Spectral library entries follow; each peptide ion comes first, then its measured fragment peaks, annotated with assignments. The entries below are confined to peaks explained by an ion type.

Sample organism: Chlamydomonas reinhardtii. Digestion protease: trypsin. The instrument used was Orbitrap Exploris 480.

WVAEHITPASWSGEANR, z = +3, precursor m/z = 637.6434
1. {158.093, 6.16} "y1-NH3"
2. {159.092, 100.00} "immonium W"
3. {169.098, 7.38} "internal PA"
4. {175.119, 27.39} "y1"
5. {246.125, 7.28} "internal SW-CO"
6. {251.152, 6.25} "internal HI"
7. {256.130, 7.88} "internal PAS"
8. {258.160, 21.56} "a2"
9. {274.120, 7.36} "internal SW"
10. {338.146, 13.93} "internal AEH"
11. {360.199, 18.51} "y3"
12. {451.230, 9.74} "internal AEHI"
13. {489.243, 7.62} "y4"
14. {546.264, 58.98} "y5"
15. {595.303, 6.11} "a5"
16. {623.295, 18.47} "b5"
17. {633.296, 93.75} "y6"
18. {708.388, 6.82} "a6"
19. {736.379, 15.33} "b6"
20. {819.370, 23.72} "y7"
21. {837.425, 19.13} "b7"
22. {906.405, 20.47} "y8"
23. {977.448, 9.11} "y9"
24. {1074.508, 23.11} "y10"
25. {1092.550, 8.51} "b10"
26. {1175.543, 8.53} "y11"
Estimated probability: 99%

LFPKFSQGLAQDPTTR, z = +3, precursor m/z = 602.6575
1. {175.119, 22.81} "y1"
2. {233.165, 51.37} "a2"
3. {261.160, 11.92} "b2"
4. {373.225, 5.47} "internal FPK"
5. {457.240, 5.43} "y4-NH3"
6. {474.268, 100.00} "y4"
7. {588.318, 4.57} "internal PKFSQ"
8. {589.293, 17.79} "y5"
9. {645.335, 20.75} "internal PKFSQG"
10. {700.330, 6.64} "y6-NH3"
11. {717.354, 22.71} "y6"
12. {773.408, 16.61} "y14²⁺"
13. {788.391, 32.04} "y7"
14. {901.476, 4.71} "y8"
15. {905.488, 8.61} "b8"
16. {958.496, 13.74} "y9"
17. {1173.587, 8.59} "y11"
18. {1320.653, 11.40} "y12"
Estimated probability: 99%

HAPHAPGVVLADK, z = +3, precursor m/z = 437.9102
1. {147.113, 30.94} "y1"
2. {181.109, 12.67} "a2"
3. {209.104, 33.89} "b2"
4. {222.112, 100.00} "b4²⁺"
5. {226.119, 10.57} "internal APG"
6. {254.150, 30.03} "internal PGV"
7. {256.166, 7.84} "internal GVV"
8. {257.630, 19.04} "b5²⁺"
9. {262.137, 16.12} "y2"
10. {306.157, 19.08} "b3"
11. {333.177, 15.47} "y3"
12. {334.667, 12.06} "b7²⁺"
13. {353.219, 14.91} "internal PGVV"
14. {384.201, 12.30} "b8²⁺"
15. {399.740, 32.72} "y8²⁺"
16. {443.216, 26.05} "b4"
17. {446.262, 22.05} "y4"
18. {466.303, 8.64} "internal PGVVL"
19. {486.257, 12.14} "a5"
20. {514.253, 20.14} "b5"
21. {545.331, 16.18} "y5"
22. {701.421, 37.61} "y7"
23. {798.475, 35.96} "y8"
Estimated probability: 99%

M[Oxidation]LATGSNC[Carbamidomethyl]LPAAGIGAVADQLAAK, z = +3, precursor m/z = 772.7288
1. {197.129, 45.07} "b2-CH4SO"
2. {200.140, 57.57} "y2-H2O"
3. {201.124, 12.40} "y2-NH3"
4. {218.151, 18.14} "y2"
5. {228.135, 55.71} "internal GIG"
6. {233.133, 17.49} "a2"
7. {240.135, 23.75} "internal PAA"
8. {242.151, 18.52} "internal AGI"
9. {261.128, 20.40} "b2"
10. {289.188, 19.14} "y3"
11. {297.156, 33.64} "internal PAAG"
12. {332.163, 19.74} "b3"
13. {341.219, 39.62} "internal IGAV"
14. {530.332, 15.12} "y5"
15. {645.360, 26.15} "y6"
16. {716.396, 51.17} "y7"
17. {815.469, 39.09} "y8"
18. {851.339, 28.22} "b8"
19. {886.504, 20.29} "y9"
20. {900.429, 12.57} "b9-CH4SO"
21. {943.524, 100.00} "y10"
22. {946.416, 15.42} "b9-H2O"
23. {964.420, 41.19} "b9"
24. {1113.632, 29.47} "y12"
25. {1184.671, 12.39} "y13"
26. {1260.572, 23.88} "b13"
27. {1352.760, 28.61} "y15"
Estimated probability: 99%